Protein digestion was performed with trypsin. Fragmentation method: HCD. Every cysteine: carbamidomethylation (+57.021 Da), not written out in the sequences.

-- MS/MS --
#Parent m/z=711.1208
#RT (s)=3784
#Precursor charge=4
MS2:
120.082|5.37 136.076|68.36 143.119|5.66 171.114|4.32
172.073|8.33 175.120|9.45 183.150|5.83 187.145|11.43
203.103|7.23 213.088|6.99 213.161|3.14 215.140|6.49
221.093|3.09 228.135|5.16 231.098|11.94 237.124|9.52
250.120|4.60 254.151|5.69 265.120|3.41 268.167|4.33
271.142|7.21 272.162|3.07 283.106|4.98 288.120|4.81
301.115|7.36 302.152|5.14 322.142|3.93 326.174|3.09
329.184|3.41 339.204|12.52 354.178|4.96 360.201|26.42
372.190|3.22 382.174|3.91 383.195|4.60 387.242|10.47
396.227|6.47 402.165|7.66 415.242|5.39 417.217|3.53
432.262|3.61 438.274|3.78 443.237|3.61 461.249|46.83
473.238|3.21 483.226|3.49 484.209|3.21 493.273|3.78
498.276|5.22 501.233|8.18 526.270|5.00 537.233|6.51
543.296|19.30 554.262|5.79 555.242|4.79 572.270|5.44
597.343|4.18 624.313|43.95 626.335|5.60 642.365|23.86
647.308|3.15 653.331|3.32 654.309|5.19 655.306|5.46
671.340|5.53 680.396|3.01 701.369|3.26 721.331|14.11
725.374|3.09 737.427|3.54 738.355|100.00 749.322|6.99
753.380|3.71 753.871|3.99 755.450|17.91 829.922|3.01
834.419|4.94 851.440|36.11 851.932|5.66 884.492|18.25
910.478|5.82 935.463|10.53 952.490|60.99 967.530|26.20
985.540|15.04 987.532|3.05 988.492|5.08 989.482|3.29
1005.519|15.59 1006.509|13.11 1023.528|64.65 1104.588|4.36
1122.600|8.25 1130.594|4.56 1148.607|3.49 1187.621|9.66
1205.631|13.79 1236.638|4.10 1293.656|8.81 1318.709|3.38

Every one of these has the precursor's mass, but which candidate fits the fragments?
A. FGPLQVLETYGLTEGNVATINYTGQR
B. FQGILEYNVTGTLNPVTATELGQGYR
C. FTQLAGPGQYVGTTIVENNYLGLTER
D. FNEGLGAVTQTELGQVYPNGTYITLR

A fits best. Compare the matched b and y ions: 20 for A, 2 for B, 1 for C and 1 for D.

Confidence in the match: almost certain
Fragment ions:
m/z 120.082: immonium F
m/z 136.076: immonium Y
m/z 143.119: GL-28 internal
m/z 171.114: GL internal
m/z 172.073: GN internal
m/z 175.120: y1
m/z 187.145: LT-28 internal
m/z 203.103: ET-28 internal
m/z 213.088: ET-18 internal
m/z 213.161: VL internal
m/z 215.140: LT internal
m/z 221.093: YG internal
m/z 228.135: QV internal
m/z 231.098: ET internal
m/z 237.124: TY-28 internal
m/z 254.151: GLT-18 internal
m/z 265.120: TY internal
m/z 268.167: GPL internal
m/z 271.142: GNV internal
m/z 272.162: GLT internal
m/z 283.106: EGN-18 internal
m/z 288.120: TEG internal
m/z 301.115: EGN internal
m/z 302.152: b3
m/z 322.142: TYG internal
m/z 329.184: TIN internal
m/z 339.204: PLQ internal
m/z 360.201: y3
m/z 396.227: GPLQ internal
m/z 402.165: TEGN internal
m/z 417.217: y7-18^2+
m/z 438.274: PLQV internal
m/z 443.237: y4-18
m/z 461.249: y4
m/z 526.270: b5-17
m/z 543.296: b5
m/z 624.313: y5
m/z 642.365: b6
m/z 721.331: y6-17
m/z 738.355: y6
m/z 753.380: y14-18^2+
m/z 753.871: y14-17^2+
m/z 755.450: b7
m/z 834.419: y7-17
m/z 851.440: y7
m/z 884.492: b8
m/z 935.463: y8-17
m/z 952.490: y8
m/z 967.530: b9-18
m/z 985.540: b9
m/z 1005.519: y9-18
m/z 1006.509: y9-17
m/z 1023.528: y9
m/z 1104.588: y10-18
m/z 1122.600: y10
m/z 1130.594: b10-18
m/z 1148.607: b10
m/z 1187.621: b11-18
m/z 1205.631: b11
m/z 1236.638: y11
m/z 1293.656: y12
m/z 1318.709: b12